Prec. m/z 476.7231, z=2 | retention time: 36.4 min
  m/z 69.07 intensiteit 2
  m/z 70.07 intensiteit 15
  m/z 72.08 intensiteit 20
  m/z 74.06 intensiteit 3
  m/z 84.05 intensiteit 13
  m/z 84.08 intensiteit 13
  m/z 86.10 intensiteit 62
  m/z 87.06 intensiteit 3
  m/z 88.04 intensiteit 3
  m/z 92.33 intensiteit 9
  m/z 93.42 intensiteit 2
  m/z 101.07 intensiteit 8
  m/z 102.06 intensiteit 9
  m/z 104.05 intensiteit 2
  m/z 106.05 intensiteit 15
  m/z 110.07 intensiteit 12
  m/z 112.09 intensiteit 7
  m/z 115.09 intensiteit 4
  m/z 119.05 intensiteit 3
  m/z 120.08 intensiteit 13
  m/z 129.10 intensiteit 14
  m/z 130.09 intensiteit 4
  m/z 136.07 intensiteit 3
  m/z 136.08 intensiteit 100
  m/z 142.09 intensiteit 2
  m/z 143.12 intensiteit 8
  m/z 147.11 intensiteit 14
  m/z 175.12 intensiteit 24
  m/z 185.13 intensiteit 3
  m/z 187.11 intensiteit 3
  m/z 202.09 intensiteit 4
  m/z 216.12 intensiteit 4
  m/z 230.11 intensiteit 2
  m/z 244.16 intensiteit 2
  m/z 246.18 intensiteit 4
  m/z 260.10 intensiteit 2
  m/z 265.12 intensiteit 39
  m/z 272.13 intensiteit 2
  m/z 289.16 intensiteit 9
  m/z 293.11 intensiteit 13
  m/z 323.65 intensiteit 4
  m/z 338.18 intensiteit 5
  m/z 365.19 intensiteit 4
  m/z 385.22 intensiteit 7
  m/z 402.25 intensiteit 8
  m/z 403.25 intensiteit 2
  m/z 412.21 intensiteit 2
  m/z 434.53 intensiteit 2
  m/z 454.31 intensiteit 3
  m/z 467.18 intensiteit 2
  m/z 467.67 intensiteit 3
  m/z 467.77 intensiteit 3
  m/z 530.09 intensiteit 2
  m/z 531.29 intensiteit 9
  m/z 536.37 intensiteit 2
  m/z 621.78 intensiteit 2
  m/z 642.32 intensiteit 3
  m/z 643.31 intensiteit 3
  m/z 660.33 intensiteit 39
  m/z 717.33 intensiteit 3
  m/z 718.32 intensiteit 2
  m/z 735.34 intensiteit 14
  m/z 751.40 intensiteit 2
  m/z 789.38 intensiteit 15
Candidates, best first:
1. YEEEINR (99%)
Modifications: none; Molecular formula: C40H61N11O16; Error: +2.0 ppm; Intensity explained: 59%; Bonds covered: 6 of 6
Peak labels:
  m/z 69.07 intensiteit 2 [unknown]
  m/z 70.07 intensiteit 15 [unknown]
  m/z 72.08 intensiteit 20 [unknown]
  m/z 74.06 intensiteit 3 [unknown]
  m/z 84.05 intensiteit 13 [imm(E-H2O)]
  m/z 84.08 intensiteit 13 [unknown]
  m/z 86.10 intensiteit 62 [imm(L/I)]
  m/z 87.06 intensiteit 3 [imm(N)]
  m/z 88.04 intensiteit 3 [unknown]
  m/z 92.33 intensiteit 9 [unknown]
  m/z 93.42 intensiteit 2 [unknown]
  m/z 101.07 intensiteit 8 [unknown]
  m/z 102.06 intensiteit 9 [imm(E)]
  m/z 104.05 intensiteit 2 [unknown]
  m/z 106.05 intensiteit 15 [unknown]
  m/z 110.07 intensiteit 12 [unknown]
  m/z 112.09 intensiteit 7 [imm(R-NH3)]
  m/z 115.09 intensiteit 4 [unknown]
  m/z 119.05 intensiteit 3 [unknown]
  m/z 120.08 intensiteit 13 [unknown]
  m/z 129.10 intensiteit 14 [unknown]
  m/z 130.09 intensiteit 4 [unknown]
  m/z 136.07 intensiteit 3 [unknown]
  m/z 136.08 intensiteit 100 [imm(Y)]
  m/z 142.09 intensiteit 2 [unknown]
  m/z 143.12 intensiteit 8 [unknown]
  m/z 147.11 intensiteit 14 [unknown]
  m/z 175.12 intensiteit 24 [y1]
  m/z 185.13 intensiteit 3 [unknown]
  m/z 187.11 intensiteit 3 [unknown]
  m/z 202.09 intensiteit 4 [unknown]
  m/z 216.12 intensiteit 4 [unknown]
  m/z 230.11 intensiteit 2 [unknown]
  m/z 244.16 intensiteit 2 [unknown]
  m/z 246.18 intensiteit 4 [unknown]
  m/z 260.10 intensiteit 2 [unknown]
  m/z 265.12 intensiteit 39 [a2]
  m/z 272.13 intensiteit 2 [y2-NH3]
  m/z 289.16 intensiteit 9 [y2]
  m/z 293.11 intensiteit 13 [b2]
  m/z 323.65 intensiteit 4 [unknown]
  m/z 338.18 intensiteit 5 [unknown]
  m/z 365.19 intensiteit 4 [unknown]
  m/z 385.22 intensiteit 7 [y3-NH3]
  m/z 402.25 intensiteit 8 [y3]
  m/z 403.25 intensiteit 2 [unknown]
  m/z 412.21 intensiteit 2 [unknown]
  m/z 434.53 intensiteit 2 [unknown]
  m/z 454.31 intensiteit 3 [unknown]
  m/z 467.18 intensiteit 2 [unknown]
  m/z 467.67 intensiteit 3 [unknown]
  m/z 467.77 intensiteit 3 [unknown]
  m/z 530.09 intensiteit 2 [unknown]
  m/z 531.29 intensiteit 9 [y4]
  m/z 536.37 intensiteit 2 [unknown]
  m/z 621.78 intensiteit 2 [unknown]
  m/z 642.32 intensiteit 3 [y5-H2O]
  m/z 643.31 intensiteit 3 [unknown]
  m/z 660.33 intensiteit 39 [y5]
  m/z 717.33 intensiteit 3 [unknown]
  m/z 718.32 intensiteit 2 [unknown]
  m/z 735.34 intensiteit 14 [unknown]
  m/z 751.40 intensiteit 2 [unknown]
  m/z 789.38 intensiteit 15 [y6]

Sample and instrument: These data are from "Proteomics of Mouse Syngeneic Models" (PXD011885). The sample comes from Mus musculus. Conditions of this sample: strain: 4T1; tumor type: breast cancer; extract: membrane-enriched fraction. Peptides were produced with trypsin as the protease. For these measurements the instrument was Q Exactive and fragmentation was done by HCD.